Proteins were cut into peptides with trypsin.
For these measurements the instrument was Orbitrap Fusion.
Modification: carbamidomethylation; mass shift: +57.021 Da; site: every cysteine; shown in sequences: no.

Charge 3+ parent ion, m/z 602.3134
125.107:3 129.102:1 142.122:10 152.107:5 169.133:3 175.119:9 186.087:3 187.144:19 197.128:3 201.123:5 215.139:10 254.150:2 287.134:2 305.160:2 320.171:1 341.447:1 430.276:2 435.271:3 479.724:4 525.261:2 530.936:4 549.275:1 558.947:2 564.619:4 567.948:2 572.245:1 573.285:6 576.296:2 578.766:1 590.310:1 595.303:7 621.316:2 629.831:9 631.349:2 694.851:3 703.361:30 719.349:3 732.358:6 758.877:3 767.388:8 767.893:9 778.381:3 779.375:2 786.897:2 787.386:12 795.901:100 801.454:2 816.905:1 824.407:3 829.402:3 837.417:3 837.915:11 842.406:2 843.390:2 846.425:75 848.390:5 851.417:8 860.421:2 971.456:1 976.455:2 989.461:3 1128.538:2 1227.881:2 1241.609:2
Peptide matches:
* LTGQFIREQHCLFR (prob. 99%)
Mods: only the fixed ones
Formula: C80H125N25O21S
Calculated mass: 1803.9203 Da
Mass error: -1.0 ppm
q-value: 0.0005
Protein's organism: Homo sapiens
Measured neutral mass: 1803.918 Da
Fragment ions:
m/z 175.119: y(1)
m/z 435.271: y(3)
m/z 595.303: y(4)
m/z 732.358: y(5)
m/z 860.421: y(6)
m/z 989.461: y(7)
m/z 573.285: y(8)²⁺
m/z 629.831: y(9)²⁺
m/z 703.361: y(10)²⁺
m/z 767.388: y(11)²⁺
m/z 795.901: y(12)²⁺
m/z 530.936: y(12)³⁺
m/z 846.425: y(13)²⁺
m/z 564.619: y(13)³⁺
m/z 215.139: b(2)
m/z 305.160: y(2)-NH3
m/z 843.390: y(6)-NH3
m/z 971.456: y(7)-H2O
m/z 1128.538: y(8)-NH3
m/z 621.316: y(9)-NH3²⁺
m/z 694.851: y(10)-NH3²⁺
m/z 758.877: y(11)-NH3²⁺
m/z 786.897: y(12)-H2O²⁺
m/z 787.386: y(12)-NH3²⁺
m/z 837.417: y(13)-H2O²⁺
m/z 837.915: y(13)-NH3²⁺
m/z 197.128: b(2)-H2O
m/z 254.150: b(3)-H2O
m/z 187.144: a(2)
m/z 186.087: int GQ
m/z 287.134: int TGQ
m/z 767.893: y(11)²⁺ M+1